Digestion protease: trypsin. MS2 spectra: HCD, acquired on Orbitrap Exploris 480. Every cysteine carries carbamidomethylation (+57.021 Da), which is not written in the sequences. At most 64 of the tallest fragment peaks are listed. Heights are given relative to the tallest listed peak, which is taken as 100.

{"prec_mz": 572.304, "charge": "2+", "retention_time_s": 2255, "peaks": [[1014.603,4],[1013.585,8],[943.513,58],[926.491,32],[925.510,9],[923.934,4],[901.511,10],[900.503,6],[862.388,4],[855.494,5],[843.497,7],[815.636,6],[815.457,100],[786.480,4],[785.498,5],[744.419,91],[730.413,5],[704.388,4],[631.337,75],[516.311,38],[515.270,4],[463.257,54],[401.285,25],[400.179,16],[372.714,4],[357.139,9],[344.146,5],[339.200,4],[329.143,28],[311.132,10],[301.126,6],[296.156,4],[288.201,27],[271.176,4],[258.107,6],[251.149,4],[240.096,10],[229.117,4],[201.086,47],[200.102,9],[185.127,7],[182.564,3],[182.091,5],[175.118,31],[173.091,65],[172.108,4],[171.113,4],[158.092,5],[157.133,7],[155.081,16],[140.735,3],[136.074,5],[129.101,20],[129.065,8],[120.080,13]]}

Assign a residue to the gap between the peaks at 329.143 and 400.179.
The separation is 71.036, consistent with alanine (A) at residue mass 71.037.

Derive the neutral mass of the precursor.
Evaluating 2 × (m/z − 1.00728) gives 1142.593 Da.

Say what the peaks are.
157.133: internal AL-CO, 158.092: y1-NH3, 172.108: internal QA-CO, 173.091: a2, 175.118: y1, 185.127: internal AL, 200.102: internal QA, 201.086: b2, 229.117: internal LD, 240.096: internal EQ-H2O, 258.107: internal EQ, 271.176: y2-NH3, 288.201: y2, 311.132: b3-H2O, 329.143: b3, 344.146: internal LDD, 372.714: y6++, 400.179: b4, 401.285: y3, 463.257: y8-H2O++, 516.311: y4, 631.337: y5, 744.419: y6, 815.457: y7, 925.510: y8-H2O, 926.491: y8-NH3, 943.513: y8

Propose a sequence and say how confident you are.
AEQALDDLLR (near certain)

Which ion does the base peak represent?
The annotation at m/z 815.457 is y7, which stands for the last 7 residues (ALDDLLR), charge 1+.

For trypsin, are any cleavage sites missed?
Zero.

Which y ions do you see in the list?
y1, y2, y3, y4, y5, y6, y7 and y8.

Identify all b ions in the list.
b2, b3 and b4.